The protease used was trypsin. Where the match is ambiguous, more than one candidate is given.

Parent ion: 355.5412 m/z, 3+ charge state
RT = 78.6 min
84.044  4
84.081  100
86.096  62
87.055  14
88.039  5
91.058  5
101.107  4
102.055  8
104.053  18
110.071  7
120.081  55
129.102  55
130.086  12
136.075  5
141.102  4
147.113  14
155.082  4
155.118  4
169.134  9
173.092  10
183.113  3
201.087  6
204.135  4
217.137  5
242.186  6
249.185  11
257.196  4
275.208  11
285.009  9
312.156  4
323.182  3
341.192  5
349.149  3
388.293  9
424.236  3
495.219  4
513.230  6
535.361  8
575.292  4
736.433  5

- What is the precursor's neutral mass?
  1063.602 Da, i.e. (m/z − 1.00728) × 3.

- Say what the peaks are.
  84.081 [Imm-K-NH3], 86.096 [Imm-L/I], 120.081 [Imm-F], 129.102 [y1-H2O], 147.113 [y1], 87.055 [Imm-N], 130.086 [y1-NH3], 275.208 [y2], 388.293 [y3], 102.055 [Imm-E], 535.361 [y4], 513.230 [b5-NH3], 736.433 [y6], 101.107 [a1], 84.044 [Imm-E-H2O], 312.156 [b3-NH3], 257.196 [y2-H2O], 349.149 [int. SNF], 424.236 [y7-H2O²⁺], 183.113 [b2-NH3]

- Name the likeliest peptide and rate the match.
  KAESNFLKK
Probability correct: 99%

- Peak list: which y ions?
  y1, y2, y3, y4 and y6.

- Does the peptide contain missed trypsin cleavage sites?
  2, C-terminal to K1 and K8.